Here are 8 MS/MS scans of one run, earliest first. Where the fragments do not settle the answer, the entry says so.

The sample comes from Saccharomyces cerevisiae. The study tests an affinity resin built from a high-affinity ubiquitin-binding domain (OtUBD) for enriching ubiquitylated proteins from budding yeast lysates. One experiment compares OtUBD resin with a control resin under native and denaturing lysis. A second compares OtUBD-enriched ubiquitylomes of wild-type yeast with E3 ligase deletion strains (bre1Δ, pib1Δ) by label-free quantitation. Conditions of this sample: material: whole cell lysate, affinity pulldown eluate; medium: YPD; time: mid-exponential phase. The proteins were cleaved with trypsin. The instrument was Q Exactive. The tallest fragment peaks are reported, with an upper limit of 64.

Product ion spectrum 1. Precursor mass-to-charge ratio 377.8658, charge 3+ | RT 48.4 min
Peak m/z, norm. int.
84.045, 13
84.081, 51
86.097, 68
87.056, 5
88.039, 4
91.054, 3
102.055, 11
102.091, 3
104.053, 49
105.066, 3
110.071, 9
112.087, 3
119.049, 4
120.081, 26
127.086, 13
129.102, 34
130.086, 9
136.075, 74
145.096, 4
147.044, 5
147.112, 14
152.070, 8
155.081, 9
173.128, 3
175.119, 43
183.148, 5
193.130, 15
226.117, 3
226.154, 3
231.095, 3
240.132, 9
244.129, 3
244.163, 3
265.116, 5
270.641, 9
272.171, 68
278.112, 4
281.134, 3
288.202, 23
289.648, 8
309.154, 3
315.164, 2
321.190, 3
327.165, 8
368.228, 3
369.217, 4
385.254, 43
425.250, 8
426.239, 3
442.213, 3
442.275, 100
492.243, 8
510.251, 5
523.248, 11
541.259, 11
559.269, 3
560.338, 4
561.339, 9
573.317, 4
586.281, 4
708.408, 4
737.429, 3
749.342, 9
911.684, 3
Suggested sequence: EKVDSMGPIR (prob. 99%)
Neutral mass: 1130.576 Da
Explained peaks: 84.045 E-H2O immonium | 84.081 K-NH3 immonium | 86.097 L/I immonium | 88.039 D immonium | 102.055 a1 | 104.053 M immonium | 112.087 R-NH3 immonium | 127.086 internal-GP-CO | 155.081 internal-GP | 175.119 y1 | 193.130 y3++ | 240.132 b2-H2O | 288.202 y2 | 368.228 y3-NH3 | 385.254 y3 | 425.250 y4-NH3 | 442.275 y4 | 541.259 b5-H2O | 559.269 b5 | 573.317 y5

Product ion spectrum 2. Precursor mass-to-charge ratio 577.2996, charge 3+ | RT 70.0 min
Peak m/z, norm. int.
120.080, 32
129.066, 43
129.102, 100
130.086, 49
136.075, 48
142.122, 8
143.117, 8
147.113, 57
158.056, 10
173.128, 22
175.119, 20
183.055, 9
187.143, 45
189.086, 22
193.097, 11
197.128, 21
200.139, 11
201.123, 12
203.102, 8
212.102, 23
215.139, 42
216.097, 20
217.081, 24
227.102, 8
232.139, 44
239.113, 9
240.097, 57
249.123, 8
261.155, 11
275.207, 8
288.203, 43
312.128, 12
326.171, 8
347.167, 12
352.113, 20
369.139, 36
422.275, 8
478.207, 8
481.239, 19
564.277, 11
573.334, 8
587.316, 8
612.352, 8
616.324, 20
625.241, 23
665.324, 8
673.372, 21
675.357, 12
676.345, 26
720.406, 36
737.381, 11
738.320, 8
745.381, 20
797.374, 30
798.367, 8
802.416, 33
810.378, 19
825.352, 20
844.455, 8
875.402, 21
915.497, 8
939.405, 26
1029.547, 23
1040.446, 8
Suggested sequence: QQEITTNLENHFKK (prob. 99%)
Neutral mass: 1728.877 Da
Explained peaks: 120.080 F immonium | 129.102 y1-H2O | 130.086 y1-NH3 | 147.113 y1 | 239.113 b2-H2O | 240.097 b2-NH3 | 275.207 y2 | 369.139 b3-NH3 | 422.275 y3 | 481.239 b4-H2O | 616.324 y10++ | 673.372 y5 | 737.381 y12++ | 797.374 b7-H2O | 798.367 b7-NH3 | 802.416 y6 | 915.497 y7 | 1029.547 y8

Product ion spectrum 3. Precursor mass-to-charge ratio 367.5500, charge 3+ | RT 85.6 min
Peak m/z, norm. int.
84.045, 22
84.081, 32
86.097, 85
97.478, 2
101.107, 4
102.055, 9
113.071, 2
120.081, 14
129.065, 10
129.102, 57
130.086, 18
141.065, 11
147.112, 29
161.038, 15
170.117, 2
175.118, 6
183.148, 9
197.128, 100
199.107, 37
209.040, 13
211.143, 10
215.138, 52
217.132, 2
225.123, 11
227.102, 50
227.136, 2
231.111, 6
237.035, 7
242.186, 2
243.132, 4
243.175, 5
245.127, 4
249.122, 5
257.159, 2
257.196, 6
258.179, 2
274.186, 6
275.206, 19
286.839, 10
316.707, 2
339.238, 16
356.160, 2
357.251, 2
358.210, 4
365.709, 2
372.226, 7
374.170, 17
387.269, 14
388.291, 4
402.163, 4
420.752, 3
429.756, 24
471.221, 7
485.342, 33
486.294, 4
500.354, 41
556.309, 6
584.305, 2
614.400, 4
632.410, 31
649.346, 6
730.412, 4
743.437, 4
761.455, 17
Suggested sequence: ELPEFPIKK (prob. 99%)
Neutral mass: 1099.628 Da
Explained peaks: 84.045 E-H2O immonium | 84.081 K-NH3 immonium | 86.097 L/I immonium | 101.107 K immonium | 102.055 a1 | 120.081 F immonium | 129.102 y1-H2O | 130.086 y1-NH3 | 147.112 y1 | 183.148 internal-LP-CO | 199.107 internal-PE-CO | 211.143 internal-LP | 215.138 a2 | 217.132 internal-FP-CO | 225.123 b2-H2O | 227.102 internal-PE | 242.186 internal-IK | 243.132 b2 | 243.175 y4++ | 245.127 internal-FP | 257.196 y2-H2O | 258.179 y2-NH3 | 275.206 y2 | 286.839 y7+++ | 316.707 y5++ | 339.238 internal-PIK | 356.160 internal-PEF-H2O | 358.210 internal-FPI | 372.226 y6-H2O++ | 374.170 internal-PEF | 388.291 y3 | 420.752 y7-H2O++ | 429.756 y7++ | 471.221 internal-PEFP | 485.342 y4 | 486.294 y8++ | 584.305 internal-PEFPI | 632.410 y5 | 743.437 y6-H2O | 761.455 y6

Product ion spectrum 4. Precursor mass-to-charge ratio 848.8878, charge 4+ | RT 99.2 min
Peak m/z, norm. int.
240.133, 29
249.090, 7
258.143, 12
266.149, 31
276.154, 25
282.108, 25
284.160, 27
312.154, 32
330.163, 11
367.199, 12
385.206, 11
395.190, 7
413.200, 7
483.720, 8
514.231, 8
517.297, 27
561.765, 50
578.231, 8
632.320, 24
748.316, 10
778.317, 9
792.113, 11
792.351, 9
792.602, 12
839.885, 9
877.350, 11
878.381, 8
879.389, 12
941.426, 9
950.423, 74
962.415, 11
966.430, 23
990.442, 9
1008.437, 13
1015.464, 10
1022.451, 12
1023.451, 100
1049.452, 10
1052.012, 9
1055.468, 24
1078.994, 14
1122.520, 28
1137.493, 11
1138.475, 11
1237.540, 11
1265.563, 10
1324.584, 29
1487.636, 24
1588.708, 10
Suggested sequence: IDPSVTM[Oxidation]M[Oxidation]TVEEKPDVTYSDVGGC[Methylthio]KDQIEK (prob. 99%)
Neutral mass: 3391.522 Da
Explained peaks: 249.090 internal-TM[Oxidation] | 258.143 y2-H2O | 266.149 internal-PSV-H2O | 276.154 y2 | 284.160 internal-PSV | 312.154 internal-PDV | 330.163 internal-TVE | 385.206 a4 | 395.190 b4-H2O | 413.200 b4 | 483.720 y8++ | 517.297 y4 | 561.765 y10++ | 632.320 y5 | 878.381 y23+++ | 941.426 y17-H2O++ | 950.423 y17++ | 966.430 y8 | 1008.437 b9 | 1023.451 y9 | 1055.468 y28+++ | 1078.994 y19++ | 1122.520 y10 | 1237.540 y11 | 1324.584 y12 | 1487.636 y13 | 1588.708 y14

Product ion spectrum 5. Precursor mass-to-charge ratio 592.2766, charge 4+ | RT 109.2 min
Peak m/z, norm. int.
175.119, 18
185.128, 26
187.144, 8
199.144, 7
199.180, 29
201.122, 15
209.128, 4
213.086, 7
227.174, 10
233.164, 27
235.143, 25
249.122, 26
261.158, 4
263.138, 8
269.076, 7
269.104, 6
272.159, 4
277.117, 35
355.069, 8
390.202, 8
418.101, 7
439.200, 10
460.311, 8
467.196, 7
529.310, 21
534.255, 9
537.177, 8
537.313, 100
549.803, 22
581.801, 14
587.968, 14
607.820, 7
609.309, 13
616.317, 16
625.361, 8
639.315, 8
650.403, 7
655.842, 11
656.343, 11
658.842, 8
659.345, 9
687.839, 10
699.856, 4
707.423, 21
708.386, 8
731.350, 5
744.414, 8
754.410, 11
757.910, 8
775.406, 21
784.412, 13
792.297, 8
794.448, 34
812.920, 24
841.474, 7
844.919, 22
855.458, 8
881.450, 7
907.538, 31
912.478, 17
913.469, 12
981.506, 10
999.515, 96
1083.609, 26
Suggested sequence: IFC[Methylthio]MHGGLSPDLNSM[Oxidation]EQIRR (prob. 90%)
Neutral mass: 2365.077 Da
Explained peaks: 175.119 y1 | 233.164 a2 | 261.158 b2 | 549.803 y9-CH4SO++ | 581.801 y9++ | 609.309 y16+++ | 639.315 y10++ | 655.842 y11-CH4SO++ | 656.343 y11-CH4SO++ isotope | 687.839 y11++ | 731.350 y12++ | 792.297 b7 | 812.920 y15-CH4SO++ | 844.919 y15++

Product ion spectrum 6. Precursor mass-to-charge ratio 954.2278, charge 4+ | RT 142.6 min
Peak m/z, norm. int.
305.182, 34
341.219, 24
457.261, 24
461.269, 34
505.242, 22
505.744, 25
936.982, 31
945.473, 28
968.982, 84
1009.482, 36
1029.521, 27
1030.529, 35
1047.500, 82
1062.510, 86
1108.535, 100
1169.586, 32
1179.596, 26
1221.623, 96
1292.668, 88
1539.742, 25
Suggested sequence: SVVHPGEM[Oxidation]VGVLAAQSIGEPATQM[Oxidation]TLNTFHFAGVASK (prob. 60%)
Neutral mass: 3812.882 Da
Explained peaks: 305.182 y3 | 341.219 internal-GVLA | 461.269 y5 | 505.242 b10++ | 505.744 b10++ isotope | 936.982 y18-CH4SO++ | 945.473 b10-CH4SO | 968.982 y18++ | 1009.482 b10 | 1108.535 b11 | 1221.623 b12 | 1292.668 b13 | 1539.742 y14

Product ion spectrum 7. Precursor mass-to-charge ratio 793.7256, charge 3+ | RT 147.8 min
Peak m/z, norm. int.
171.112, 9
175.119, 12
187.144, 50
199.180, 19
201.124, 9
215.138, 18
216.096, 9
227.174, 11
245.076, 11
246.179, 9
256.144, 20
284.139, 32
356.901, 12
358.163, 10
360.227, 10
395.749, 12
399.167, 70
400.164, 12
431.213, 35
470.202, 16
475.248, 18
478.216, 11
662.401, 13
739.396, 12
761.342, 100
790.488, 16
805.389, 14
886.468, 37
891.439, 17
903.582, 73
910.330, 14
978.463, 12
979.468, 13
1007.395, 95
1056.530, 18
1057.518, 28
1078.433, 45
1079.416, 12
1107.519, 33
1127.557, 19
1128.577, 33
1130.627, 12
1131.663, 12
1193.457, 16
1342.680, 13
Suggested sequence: KIIQHVALPWDAPC[Methylthio]PWDESK (prob. 90%)
Neutral mass: 2378.155 Da
Explained peaks: 360.227 b6++ | 395.749 b7++ | 399.167 internal-PWD | 470.202 internal-PWDA | 478.216 y4 | 761.342 y6 | 790.488 b7 | 903.582 b8 | 910.330 y7 | 1007.395 y8 | 1078.433 y9 | 1193.457 y10

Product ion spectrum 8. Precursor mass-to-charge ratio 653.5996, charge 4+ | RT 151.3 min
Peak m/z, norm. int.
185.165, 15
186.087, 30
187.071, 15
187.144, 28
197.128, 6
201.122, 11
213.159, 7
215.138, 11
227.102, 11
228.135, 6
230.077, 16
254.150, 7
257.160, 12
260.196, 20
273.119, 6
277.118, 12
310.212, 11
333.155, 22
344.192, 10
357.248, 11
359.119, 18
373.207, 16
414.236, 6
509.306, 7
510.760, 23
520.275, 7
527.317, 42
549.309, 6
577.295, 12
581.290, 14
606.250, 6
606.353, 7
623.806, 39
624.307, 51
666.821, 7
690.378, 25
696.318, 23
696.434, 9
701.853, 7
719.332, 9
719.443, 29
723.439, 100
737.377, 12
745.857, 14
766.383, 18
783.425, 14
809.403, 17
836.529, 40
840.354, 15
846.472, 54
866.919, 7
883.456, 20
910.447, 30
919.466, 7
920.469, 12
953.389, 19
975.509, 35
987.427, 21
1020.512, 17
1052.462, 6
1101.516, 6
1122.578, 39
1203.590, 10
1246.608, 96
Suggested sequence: DAVKIPVIASSGAGVPEHFEEAFLK (prob. 99%)
Neutral mass: 2610.369 Da
Explained peaks: 186.087 internal-GAG | 187.071 b2 | 228.135 internal-AGV | 254.150 internal-GVP | 260.196 y2 | 273.119 internal-SGAG | 310.212 internal-IPV | 414.236 b4 | 509.306 b5-H2O | 510.760 y8++ | 527.317 b5 | 623.806 y10++ | 624.307 y10++ isotope | 701.853 y12++ | 723.439 b7 | 737.377 y13++ | 809.403 y15++ | 836.529 b8 | 883.456 y7 | 1020.512 y8 | 1246.608 y10